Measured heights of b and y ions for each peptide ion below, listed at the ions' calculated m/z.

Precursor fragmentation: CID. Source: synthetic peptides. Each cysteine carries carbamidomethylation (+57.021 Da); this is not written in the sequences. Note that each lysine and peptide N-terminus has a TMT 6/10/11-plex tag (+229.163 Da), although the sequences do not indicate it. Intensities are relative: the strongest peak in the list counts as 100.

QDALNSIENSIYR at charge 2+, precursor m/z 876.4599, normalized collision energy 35
338.182 2 y2
358.229 18 b1
447.738 6 y7^2
451.266 4 y3
473.256 98 b2
491.254 2 y8^2
538.298 8 y4
544.293 35 b3
604.817 2 y10^2
640.336 4 y11^2
652.341 61 y5
657.377 35 b4
697.849 2 y12^2
771.420 41 b5
781.384 25 y6
858.452 71 b6
894.468 16 y7
971.536 24 b7
981.500 29 y8
1095.543 39 y9
1100.578 41 b8
1208.627 29 y10
1214.621 14 b9
1279.664 100 y11
1301.653 8 b10
1394.691 37 y12
1414.738 8 b11
1577.801 16 b12

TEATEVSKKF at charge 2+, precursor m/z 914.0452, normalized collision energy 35
331.218 7 b1
460.260 28 b2
523.344 18 y2
531.298 17 b3
533.855 10 y5^2
598.376 3 y6^2
632.345 15 b4
648.900 6 y7^2
652.877 10 b8^2
684.419 20 y8^2
748.940 17 y9^2
761.388 55 b5
831.506 100 b9^2
860.456 35 b6
880.602 22 y3
947.488 11 b7
967.634 60 y4
1066.703 48 y5
1195.745 22 y6
1296.793 26 y7
1304.746 13 b8
1367.830 31 y8
1496.872 14 y9

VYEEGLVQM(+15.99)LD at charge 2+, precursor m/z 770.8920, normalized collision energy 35
247.129 3 y2
329.239 3 b1
394.164 12 y3
492.302 6 b2
522.223 41 y4
621.291 31 y5
734.375 16 y6
750.387 16 b4
791.397 9 y7
807.409 6 b5
920.439 50 y8
1019.561 100 b7
1049.482 6 y9
1147.620 28 b8
1212.545 3 y10
1294.655 9 b9

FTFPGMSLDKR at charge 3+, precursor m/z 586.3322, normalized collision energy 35
175.119 2 y1
266.692 100 y2^2
324.206 3 y3^2
377.239 8 b1
424.264 2 y5^2
478.286 4 b2
489.784 11 y6^2
518.295 1 y7^2
532.377 8 y2
566.821 15 y8^2
625.355 13 b3
640.355 7 y9^2
647.404 1 y3
690.879 17 y10^2
779.429 9 b5
791.939 19 b10^2
847.520 2 y5
910.469 3 b6
997.501 2 b7
1132.635 2 y8
1225.612 28 b9

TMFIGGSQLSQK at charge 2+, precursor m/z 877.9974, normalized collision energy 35
331.218 10 b1
376.276 22 y1
462.258 27 b2
504.334 9 y2
573.838 1 y9^2
591.366 31 y3
609.327 61 b3
704.450 20 y4
722.411 47 b4
779.432 16 b5
832.509 11 y5
836.454 12 b6
919.541 11 y6
923.486 9 b7
976.562 23 y7
1033.584 100 y8
1051.544 16 b8
1146.668 38 y9
1164.628 16 b9
1251.661 8 b10
1293.736 22 y10
1379.719 9 b11
1424.777 16 y11

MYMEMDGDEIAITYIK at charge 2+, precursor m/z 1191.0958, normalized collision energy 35
361.211 6 b1
376.276 28 y1
489.360 14 y2
524.274 19 b2
647.876 2 y9^2
652.423 26 y3
655.315 16 b3
733.901 2 y11^2
753.471 43 y4
784.357 42 b4
799.421 3 y12^2
863.942 5 y13^2
866.555 19 y5
915.398 18 b5
929.462 6 y14^2
937.592 34 y6
1010.994 11 y15^2
1030.425 100 b6
1050.676 18 y7
1087.446 14 b7
1179.719 18 y8
1202.473 43 b8
1294.746 7 y9
1331.516 58 b9
1351.767 67 y10
1444.600 62 b10
1466.794 14 y11
1515.637 21 b11
1597.834 14 y12
1628.721 16 b12
1726.877 7 y13
1729.768 5 b13
1857.918 6 y14
1892.832 2 b14

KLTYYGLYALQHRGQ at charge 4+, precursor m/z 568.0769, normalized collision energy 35
249.133 3 y4^2
294.218 1 b1^2
313.162 2 y5^2
360.199 6 y3
369.704 5 y6^2
401.284 3 b3^2
405.222 5 y7^2
482.815 5 b4^2
486.754 5 y8^2
497.258 30 y4
543.296 2 y9^2
561.626 2 y14^3
592.858 39 b6^2
625.316 28 y5
637.370 3 b12^3
649.400 100 b7^2
689.403 7 b13^3
708.410 15 b14^3
730.931 68 b8^2
734.870 1 y12^2
738.401 13 y6
766.450 86 b9^2
785.394 1 y13^2
809.438 9 y7
822.992 5 b10^2
887.021 5 b11^2
972.501 2 y8

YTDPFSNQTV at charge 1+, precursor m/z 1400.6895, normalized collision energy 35
494.281 4 b2
609.308 100 b3
706.361 1 b4
792.389 19 y7
853.429 15 b5
907.416 2 y8
940.461 8 b6
1008.463 2 y9
1054.504 18 b7
1182.563 33 b8
1283.611 23 b9

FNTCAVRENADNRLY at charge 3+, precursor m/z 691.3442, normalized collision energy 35
377.239 2 b1
491.282 2 b2
539.787 6 b7^2
565.309 63 y4
575.784 1 y9^2
592.329 2 b3
604.308 2 b8^2
625.318 3 y10^2
661.330 13 b9^2
680.336 2 y5
696.848 3 b10^2
740.852 1 y12^2
751.373 2 y6
752.360 4 b4
754.362 100 b11^2
791.376 2 y13^2
811.383 5 b12^2
823.397 8 b5
848.397 6 y14^2
865.416 4 y7
922.465 8 b6
994.459 4 y8